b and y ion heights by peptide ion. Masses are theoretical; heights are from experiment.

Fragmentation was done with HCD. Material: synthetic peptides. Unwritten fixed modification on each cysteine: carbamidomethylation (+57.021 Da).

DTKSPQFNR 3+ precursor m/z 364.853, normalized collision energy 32
175.119,0.75 [y1+];
217.082,0.20 [b2+];
289.162,0.39 [y2+];
331.174,0.05 [y5++];
345.177,0.10 [b3+];
432.209,0.32 [b4+];
436.230,1.00 [y3+];
529.262,0.05 [b5+];
564.289,0.17 [y4+];
661.342,0.30 [y5+];
748.374,0.19 [y6+]

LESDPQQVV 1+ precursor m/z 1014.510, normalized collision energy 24
570.325,0.52 [y5+];
670.304,0.13 [b6+];
685.352,0.07 [y6+];
772.384,0.07 [y7+];
798.363,0.41 [b7+];
897.431,1.00 [b8+]

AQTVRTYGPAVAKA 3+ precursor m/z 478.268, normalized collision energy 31
200.103,0.40 [b2+];
218.150,0.28 [y2+];
278.676,0.20 [y6++];
289.187,0.20 [y3+];
301.151,0.04 [b3+];
307.187,0.04 [y7++];
388.255,0.10 [y4+];
388.719,0.02 [y8++];
459.293,0.09 [y5+];
487.756,0.03 [b9++];
517.293,0.03 [y10++];
556.345,0.08 [y6+];
566.827,0.19 [y11++];
613.367,0.10 [y7+];
617.351,1.00 [y12++];
657.368,0.04 [b6+];
672.375,0.07 [b13++];
681.380,0.06 [y13++];
820.431,0.03 [b7+];
877.453,0.09 [b8+]

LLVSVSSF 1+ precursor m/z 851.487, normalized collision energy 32
166.086,0.14 [y1+];
227.175,1.00 [b2+];
253.118,0.17 [y2+];
326.244,0.29 [b3+];
340.150,0.17 [y3+];
413.276,0.29 [b4+];
439.219,0.04 [y4+];
512.344,0.04 [b5+];
526.251,0.04 [y5+];
599.376,0.03 [b6+];
625.319,0.03 [y6+]